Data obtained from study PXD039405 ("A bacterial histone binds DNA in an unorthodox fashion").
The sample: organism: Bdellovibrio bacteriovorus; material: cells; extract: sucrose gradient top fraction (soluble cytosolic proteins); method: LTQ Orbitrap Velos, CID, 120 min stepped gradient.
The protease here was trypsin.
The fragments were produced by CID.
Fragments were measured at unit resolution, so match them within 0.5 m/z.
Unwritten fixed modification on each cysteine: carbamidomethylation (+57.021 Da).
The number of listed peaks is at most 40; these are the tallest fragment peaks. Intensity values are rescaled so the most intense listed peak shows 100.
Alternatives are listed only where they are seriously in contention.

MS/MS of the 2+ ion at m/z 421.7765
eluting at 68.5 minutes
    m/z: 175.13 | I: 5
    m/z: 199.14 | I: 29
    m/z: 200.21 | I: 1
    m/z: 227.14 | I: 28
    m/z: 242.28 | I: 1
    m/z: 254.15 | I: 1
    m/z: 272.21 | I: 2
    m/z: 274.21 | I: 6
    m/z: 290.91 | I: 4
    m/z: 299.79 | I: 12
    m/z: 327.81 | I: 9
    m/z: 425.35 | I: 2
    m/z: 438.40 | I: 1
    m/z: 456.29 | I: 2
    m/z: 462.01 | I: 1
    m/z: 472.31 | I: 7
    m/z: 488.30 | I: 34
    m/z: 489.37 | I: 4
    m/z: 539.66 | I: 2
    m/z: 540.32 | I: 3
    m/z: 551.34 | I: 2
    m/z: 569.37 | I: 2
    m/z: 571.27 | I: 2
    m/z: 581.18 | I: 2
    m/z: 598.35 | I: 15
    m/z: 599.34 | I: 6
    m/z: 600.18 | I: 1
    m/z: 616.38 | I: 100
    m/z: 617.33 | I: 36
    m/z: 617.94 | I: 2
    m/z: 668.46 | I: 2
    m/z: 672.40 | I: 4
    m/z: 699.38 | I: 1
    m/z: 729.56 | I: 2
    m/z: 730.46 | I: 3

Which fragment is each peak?
175.13: y1+
199.14: a2+
227.14: b2+
274.21: y2+
299.79: y5-H2O++
456.29: b4+
488.30: y4+
489.37: y4+ 13C
569.37: b5+
598.35: y5-H2O+
616.38: y5+
617.33: y5+ 13C
668.46: b6+

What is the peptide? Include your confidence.
LIQTLVR (0.99)

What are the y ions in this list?
y1, y2, y4 and y5.

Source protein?
Methyltransferase (B9G79_16465, A0A1Z3NC64, Bdellovibrio bacteriovorus), residues 48 to 54.